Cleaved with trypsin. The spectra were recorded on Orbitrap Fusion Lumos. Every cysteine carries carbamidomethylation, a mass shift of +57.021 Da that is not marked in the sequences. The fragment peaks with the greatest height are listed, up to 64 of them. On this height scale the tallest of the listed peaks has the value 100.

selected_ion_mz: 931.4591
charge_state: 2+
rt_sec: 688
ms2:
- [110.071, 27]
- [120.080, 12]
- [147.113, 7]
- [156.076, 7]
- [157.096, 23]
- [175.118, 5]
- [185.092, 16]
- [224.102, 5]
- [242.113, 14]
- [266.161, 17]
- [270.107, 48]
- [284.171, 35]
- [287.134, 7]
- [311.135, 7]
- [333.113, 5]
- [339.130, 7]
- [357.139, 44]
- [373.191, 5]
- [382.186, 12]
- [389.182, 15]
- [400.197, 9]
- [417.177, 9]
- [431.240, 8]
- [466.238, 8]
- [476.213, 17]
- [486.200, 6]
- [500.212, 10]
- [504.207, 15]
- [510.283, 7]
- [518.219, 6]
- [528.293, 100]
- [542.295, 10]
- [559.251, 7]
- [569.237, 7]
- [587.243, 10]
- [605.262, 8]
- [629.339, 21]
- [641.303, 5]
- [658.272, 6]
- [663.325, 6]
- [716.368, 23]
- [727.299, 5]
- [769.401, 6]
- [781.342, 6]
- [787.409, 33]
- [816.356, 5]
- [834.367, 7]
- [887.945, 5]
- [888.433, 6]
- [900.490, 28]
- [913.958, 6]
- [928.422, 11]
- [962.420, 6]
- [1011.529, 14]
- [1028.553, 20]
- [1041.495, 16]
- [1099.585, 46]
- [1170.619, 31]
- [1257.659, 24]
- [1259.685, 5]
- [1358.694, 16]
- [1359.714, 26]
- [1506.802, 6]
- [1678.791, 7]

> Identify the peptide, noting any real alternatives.
SPGDFTSAAQLASTPFHK, 0.99

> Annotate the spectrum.
110.071 [H immonium] | 120.080 [F immonium] | 147.113 [y1] | 157.096 [a2] | 185.092 [b2] | 224.102 [b3-H2O] | 242.113 [b3] | 266.161 [y2-H2O] | 270.107 [internal PGD] | 284.171 [y2] | 339.130 [b4-H2O] | 357.139 [b4] | 382.186 [internal PFH] | 417.177 [internal PGDF] | 431.240 [y3] | 476.213 [a5] | 486.200 [b5-H2O] | 504.207 [b5] | 510.283 [y4-H2O] | 528.293 [y4] | 587.243 [b6-H2O] | 605.262 [b6] | 629.339 [y5] | 716.368 [y6] | 769.401 [y7-H2O] | 787.409 [y7] | 816.356 [b9-H2O] | 834.367 [b9] | 887.945 [y17^2] | 900.490 [y8] | 962.420 [b10] | 1011.529 [y9-NH3] | 1028.553 [y9] | 1099.585 [y10] | 1170.619 [y11] | 1257.659 [y12] | 1358.694 [y13]

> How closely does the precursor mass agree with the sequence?
That is an error of +1.6 ppm, since the calculated m/z is 931.4576.

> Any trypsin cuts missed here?
The peptide contains none.

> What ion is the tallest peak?
Ion y4 is the peak at m/z 528.293: the last 4 residues (PFHK), charge 1+.

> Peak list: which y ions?
y1, y2, y3, y4, y5, y6, y7, y8, y9, y10, y11, y12, y13 and y17.